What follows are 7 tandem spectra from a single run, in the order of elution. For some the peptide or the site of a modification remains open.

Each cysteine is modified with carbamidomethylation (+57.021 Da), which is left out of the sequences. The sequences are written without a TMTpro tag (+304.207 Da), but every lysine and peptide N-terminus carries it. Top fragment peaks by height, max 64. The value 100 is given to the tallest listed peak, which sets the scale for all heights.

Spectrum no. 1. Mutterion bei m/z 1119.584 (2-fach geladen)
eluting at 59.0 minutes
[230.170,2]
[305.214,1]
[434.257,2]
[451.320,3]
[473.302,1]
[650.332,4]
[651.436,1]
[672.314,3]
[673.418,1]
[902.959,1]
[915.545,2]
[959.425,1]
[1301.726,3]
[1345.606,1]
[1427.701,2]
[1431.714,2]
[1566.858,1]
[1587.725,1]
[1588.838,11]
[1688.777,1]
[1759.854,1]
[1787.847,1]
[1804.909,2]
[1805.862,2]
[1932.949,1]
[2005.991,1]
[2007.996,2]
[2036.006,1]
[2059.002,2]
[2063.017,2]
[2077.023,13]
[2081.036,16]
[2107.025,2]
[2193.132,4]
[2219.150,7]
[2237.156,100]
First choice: ETDGTEGTVEIETVK with a sodium ion in place of a proton (+21.982 Da); the site is not settled
Estimated confidence: 90%
Fragment assignments: 451.320 = y1; 651.436 = y3; 915.545 = y5; 1301.726 = y9; 1588.838 = y12; 1804.909 = y14; 902.959 = y14 2+; 434.257 = b1; 650.332 = b3; 1587.725 = b12; 1688.777 = b13; 1787.847 = b14; 1759.854 = a14; 305.214 = whole tag

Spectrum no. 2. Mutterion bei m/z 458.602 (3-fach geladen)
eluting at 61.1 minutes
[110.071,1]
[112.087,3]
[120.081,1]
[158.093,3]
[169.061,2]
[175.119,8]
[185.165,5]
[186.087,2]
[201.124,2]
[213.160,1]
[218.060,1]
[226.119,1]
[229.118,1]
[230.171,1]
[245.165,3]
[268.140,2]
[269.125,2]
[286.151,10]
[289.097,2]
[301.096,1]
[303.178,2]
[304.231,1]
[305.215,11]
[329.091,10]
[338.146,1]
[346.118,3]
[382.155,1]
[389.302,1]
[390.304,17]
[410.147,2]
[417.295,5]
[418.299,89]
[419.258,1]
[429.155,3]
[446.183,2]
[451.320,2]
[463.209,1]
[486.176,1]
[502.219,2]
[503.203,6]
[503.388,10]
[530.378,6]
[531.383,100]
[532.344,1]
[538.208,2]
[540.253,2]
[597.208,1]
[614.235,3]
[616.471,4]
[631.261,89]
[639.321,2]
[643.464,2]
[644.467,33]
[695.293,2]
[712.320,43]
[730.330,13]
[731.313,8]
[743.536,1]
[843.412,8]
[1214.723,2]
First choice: LIIVE[Dehydrated]GCQR
Estimated confidence: 90%
Fragment assignments: 175.119 = y1; 303.178 = y2; 463.209 = y3; 631.261 = y5; 730.330 = y6; 843.412 = y7; 418.299 = b1; 531.383 = b2; 644.467 = b3; 743.536 = b4; 158.093 = y1-NH3; 286.151 = y2-NH3; 446.183 = y3-NH3; 502.219 = y4-H2O; 503.203 = y4-NH3; 614.235 = y5-NH3; 712.320 = y6-H2O; 390.304 = a1; 503.388 = a2; 616.471 = a3; 169.061 = E[Dehydrated]G internal; 185.165 = IV-CO internal; 213.160 = IV internal; 218.060 = GC internal; 289.097 = CQ internal; 329.091 = E[Dehydrated]GC internal; 346.118 = GCQ internal; 112.087 = R-NH3 immonium; 305.215 = whole tag

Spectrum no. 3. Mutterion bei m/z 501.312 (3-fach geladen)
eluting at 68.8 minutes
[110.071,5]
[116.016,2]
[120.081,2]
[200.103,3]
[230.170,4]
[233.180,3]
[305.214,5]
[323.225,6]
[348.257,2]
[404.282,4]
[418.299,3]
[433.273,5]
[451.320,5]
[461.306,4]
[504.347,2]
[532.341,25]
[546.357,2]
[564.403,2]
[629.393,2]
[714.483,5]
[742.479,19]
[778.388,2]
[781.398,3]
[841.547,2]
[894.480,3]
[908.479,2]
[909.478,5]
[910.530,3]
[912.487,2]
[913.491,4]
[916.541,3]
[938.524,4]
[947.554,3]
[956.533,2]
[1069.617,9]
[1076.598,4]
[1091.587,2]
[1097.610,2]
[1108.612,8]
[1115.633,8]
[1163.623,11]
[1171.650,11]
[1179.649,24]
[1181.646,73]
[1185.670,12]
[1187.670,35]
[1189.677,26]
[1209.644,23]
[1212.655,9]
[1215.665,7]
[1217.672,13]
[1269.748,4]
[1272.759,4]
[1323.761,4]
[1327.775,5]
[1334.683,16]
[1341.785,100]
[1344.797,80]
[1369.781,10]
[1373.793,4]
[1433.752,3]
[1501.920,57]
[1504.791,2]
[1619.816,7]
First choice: QLQLELK, carrying a sodium ion in place of a proton (+21.982 Da) at an undetermined site
Estimated confidence: 35%
Fragment assignments: 451.320 = y1; 564.403 = y2; 433.273 = b1; 546.357 = b2; 938.524 = b5; 910.530 = a5; 1501.920 = p; 305.214 = whole tag

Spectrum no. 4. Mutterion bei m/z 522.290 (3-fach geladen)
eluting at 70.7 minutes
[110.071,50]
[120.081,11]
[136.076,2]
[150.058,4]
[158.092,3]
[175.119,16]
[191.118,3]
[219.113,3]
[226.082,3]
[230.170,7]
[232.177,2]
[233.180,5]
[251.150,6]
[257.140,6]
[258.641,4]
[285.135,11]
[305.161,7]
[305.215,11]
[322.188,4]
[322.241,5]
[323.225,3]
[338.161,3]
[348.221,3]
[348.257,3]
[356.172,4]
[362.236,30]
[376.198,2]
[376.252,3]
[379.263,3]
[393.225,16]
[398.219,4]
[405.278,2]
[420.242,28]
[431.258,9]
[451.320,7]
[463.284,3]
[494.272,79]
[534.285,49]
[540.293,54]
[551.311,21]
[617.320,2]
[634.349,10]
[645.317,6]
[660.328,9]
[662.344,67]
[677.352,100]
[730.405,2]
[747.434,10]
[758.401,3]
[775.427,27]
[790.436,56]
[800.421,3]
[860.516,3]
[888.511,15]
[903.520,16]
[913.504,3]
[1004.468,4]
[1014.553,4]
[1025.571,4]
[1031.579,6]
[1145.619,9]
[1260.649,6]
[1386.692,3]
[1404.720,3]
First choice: N[Deamidated]NQLLHFAFR
Estimated confidence: 98%
Fragment assignments: 175.119 = y1; 322.188 = y2; 393.225 = y3; 540.293 = y4; 677.352 = y5; 790.436 = y6; 903.520 = y7; 1031.579 = y8; 1145.619 = y9; 420.242 = b1; 534.285 = b2; 662.344 = b3; 775.427 = b4; 888.511 = b5; 1025.571 = b6; 158.092 = y1-NH3; 305.161 = y2-NH3; 376.198 = y3-NH3; 660.328 = y5-NH3; 1014.553 = y8-NH3; 645.317 = b3-NH3; 758.401 = b4-NH3; 634.349 = a3; 747.434 = a4; 860.516 = a5; 191.118 = FA-CO internal; 219.113 = FA internal; 251.150 = LH internal; 257.140 = HF-CO internal; 285.135 = HF internal; 356.172 = HFA internal; 398.219 = LHF internal; 110.071 = H immonium; 120.081 = F immonium; 305.215 = whole tag

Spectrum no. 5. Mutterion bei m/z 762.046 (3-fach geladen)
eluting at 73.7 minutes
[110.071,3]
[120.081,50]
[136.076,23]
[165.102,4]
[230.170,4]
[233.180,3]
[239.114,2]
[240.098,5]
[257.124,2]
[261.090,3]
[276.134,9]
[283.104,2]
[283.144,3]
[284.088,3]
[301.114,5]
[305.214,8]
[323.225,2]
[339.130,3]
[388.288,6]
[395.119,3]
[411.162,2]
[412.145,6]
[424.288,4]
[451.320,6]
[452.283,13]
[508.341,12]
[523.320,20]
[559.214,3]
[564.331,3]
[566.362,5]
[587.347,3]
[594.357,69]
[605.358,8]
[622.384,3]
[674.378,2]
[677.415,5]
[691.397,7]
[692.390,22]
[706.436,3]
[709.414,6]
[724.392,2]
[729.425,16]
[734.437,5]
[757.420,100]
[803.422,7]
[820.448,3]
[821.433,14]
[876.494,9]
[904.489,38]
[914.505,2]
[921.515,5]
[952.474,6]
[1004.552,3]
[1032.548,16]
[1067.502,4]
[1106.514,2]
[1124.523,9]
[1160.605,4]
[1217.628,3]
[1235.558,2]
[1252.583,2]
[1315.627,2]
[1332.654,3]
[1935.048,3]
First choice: no reliable match

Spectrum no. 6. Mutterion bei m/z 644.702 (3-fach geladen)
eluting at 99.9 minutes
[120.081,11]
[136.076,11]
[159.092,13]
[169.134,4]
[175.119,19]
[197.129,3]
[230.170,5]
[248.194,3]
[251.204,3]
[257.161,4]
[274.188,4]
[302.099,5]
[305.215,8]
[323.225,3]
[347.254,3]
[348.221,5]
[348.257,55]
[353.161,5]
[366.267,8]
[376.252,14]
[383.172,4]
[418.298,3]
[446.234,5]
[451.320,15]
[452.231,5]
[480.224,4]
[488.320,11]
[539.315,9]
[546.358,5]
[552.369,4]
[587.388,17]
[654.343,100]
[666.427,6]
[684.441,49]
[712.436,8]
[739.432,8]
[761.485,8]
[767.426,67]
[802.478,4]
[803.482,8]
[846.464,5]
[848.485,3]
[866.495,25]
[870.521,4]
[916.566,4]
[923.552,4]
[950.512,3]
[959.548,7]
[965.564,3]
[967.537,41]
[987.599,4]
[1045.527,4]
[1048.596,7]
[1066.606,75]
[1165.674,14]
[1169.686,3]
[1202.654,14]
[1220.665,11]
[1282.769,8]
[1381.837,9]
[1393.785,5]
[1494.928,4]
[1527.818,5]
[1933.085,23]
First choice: AYDLVVD[Dehydrated]WPVTLVR
Estimated confidence: 90%
Fragment assignments: 175.119 = y1; 274.188 = y2; 488.320 = y4; 587.388 = y5; 684.441 = y6; 870.521 = y7; 967.537 = y8; 1066.606 = y9; 1165.674 = y10; 1393.785 = y12; 376.252 = b1; 539.315 = b2; 654.343 = b3; 767.426 = b4; 866.495 = b5; 965.564 = b6; 257.161 = y2-NH3; 666.427 = y6-H2O; 950.512 = y8-NH3; 1048.596 = y9-H2O; 848.485 = b5-H2O; 1527.818 = b11-H2O; 348.257 = a1; 739.432 = a4; 169.134 = PV-CO internal; 197.129 = PV internal; 383.172 = VD[Dehydrated]W internal; 480.224 = VD[Dehydrated]WP internal; 136.076 = Y immonium; 159.092 = W immonium; 305.215 = whole tag

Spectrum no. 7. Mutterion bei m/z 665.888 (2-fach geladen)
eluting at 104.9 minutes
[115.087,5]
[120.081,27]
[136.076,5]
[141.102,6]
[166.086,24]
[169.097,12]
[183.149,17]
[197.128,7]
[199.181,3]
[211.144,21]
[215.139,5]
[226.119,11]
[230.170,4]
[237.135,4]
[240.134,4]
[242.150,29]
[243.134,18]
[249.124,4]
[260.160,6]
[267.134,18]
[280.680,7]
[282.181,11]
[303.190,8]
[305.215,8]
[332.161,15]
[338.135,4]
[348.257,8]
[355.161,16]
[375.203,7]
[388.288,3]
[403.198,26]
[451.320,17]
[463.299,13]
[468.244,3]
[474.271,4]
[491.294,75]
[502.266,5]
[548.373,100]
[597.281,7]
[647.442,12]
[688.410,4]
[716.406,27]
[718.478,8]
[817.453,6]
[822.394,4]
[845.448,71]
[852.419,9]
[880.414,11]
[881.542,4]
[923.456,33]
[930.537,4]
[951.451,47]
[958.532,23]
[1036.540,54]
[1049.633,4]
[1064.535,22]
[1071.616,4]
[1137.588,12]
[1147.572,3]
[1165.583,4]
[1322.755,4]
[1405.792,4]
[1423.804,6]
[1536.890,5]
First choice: WPQELLQL
Estimated confidence: 95%
Fragment assignments: 260.160 = y2; 491.294 = b1; 716.406 = b3; 845.448 = b4; 958.532 = b5; 1071.616 = b6; 242.150 = y2-H2O; 243.134 = y2-NH3; 463.299 = a1; 688.410 = a3; 817.453 = a4; 930.537 = a5; 355.161 = PQE internal; 468.244 = PQEL internal; 305.215 = whole tag

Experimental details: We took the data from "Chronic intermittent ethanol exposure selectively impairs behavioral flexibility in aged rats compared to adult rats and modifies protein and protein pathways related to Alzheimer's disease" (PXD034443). The material is from Rattus norvegicus. The sample: material: hippocampus; time: aged (70 weeks old at start); tmt mix: ethanol gavage and water gavage rats; fraction: 9. Proteolysis was carried out with trypsin. Spectra were acquired on Q Exactive HF.